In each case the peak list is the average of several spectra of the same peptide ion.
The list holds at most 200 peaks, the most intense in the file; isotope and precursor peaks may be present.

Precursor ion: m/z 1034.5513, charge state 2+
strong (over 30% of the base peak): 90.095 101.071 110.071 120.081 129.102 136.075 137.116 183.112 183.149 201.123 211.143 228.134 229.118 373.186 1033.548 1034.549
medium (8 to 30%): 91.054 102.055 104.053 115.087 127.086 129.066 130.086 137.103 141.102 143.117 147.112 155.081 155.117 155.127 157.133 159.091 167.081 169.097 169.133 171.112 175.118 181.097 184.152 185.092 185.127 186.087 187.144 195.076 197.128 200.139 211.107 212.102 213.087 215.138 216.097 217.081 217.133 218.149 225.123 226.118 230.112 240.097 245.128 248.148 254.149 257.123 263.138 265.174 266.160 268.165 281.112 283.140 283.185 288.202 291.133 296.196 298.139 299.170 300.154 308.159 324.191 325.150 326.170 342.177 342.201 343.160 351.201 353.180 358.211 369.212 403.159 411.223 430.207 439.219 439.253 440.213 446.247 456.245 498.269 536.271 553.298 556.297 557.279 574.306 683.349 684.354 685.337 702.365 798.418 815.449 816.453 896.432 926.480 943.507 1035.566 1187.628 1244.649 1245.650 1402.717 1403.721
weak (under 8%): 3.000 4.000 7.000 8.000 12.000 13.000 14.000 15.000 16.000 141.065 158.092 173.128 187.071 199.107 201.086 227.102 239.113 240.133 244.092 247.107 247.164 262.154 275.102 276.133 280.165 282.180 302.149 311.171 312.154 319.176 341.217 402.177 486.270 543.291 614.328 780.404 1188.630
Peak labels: 136.075 -> immonium Y, 229.118 -> b2, 201.123 -> a2, 120.081 -> immonium F, 137.116 -> y1-H2O, 101.071 -> immonium Q, 373.186 -> int PFQ, 1034.549 -> p++, 446.247 -> y3, 815.449 -> y6, 266.160 -> y2-NH3, 702.365 -> y5, 268.165 -> int PIG, 685.337 -> y5-NH3, 574.306 -> y4, 155.127 -> y1, 343.160 -> int DLN, 557.279 -> y4-NH3, 1244.649 -> y10, 342.201 -> b3, 536.271 -> b5-NH3, 265.174 -> y2-H2O, 456.245 -> b4, 430.207 -> int GPFQ, 1402.717 -> y12, 283.185 -> y2, 211.107 -> b2-H2O, 556.297 -> y4-H2O, 1187.628 -> y9, 1245.650 -> y10 iso1, 553.298 -> b5, 440.213 -> int DLNP, 1403.721 -> y12 iso1, 798.418 -> y6-NH3, 439.219 -> b4-NH3, 943.507 -> y7, 369.212 -> int PIGT, 816.453 -> y6 iso1, 926.480 -> y7-NH3, 498.269 -> int QLQQ, 216.097 -> int GTG, 324.191 -> b3-H2O, 302.149 -> int GPF, 1188.630 -> y9 iso1, 486.270 -> int PFQL, 614.328 -> int PFQLQ
First choice: LDLNPIGTGPFQLQQYQK(+8.01)
Estimated confidence: 99%
Lower-ranked matches: none in contention
Explained intensity: 39% | Cleavages seen: 14 of 17 | Protein match: Dipeptide-binding protein (dppA, P23847) | Protein positions: 203-220 | Species: Escherichia coli | Order not shown by the fragments: L1-D2, G7-T8, P10-F11

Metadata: Sample: Escherichia coli. These are HCD spectra.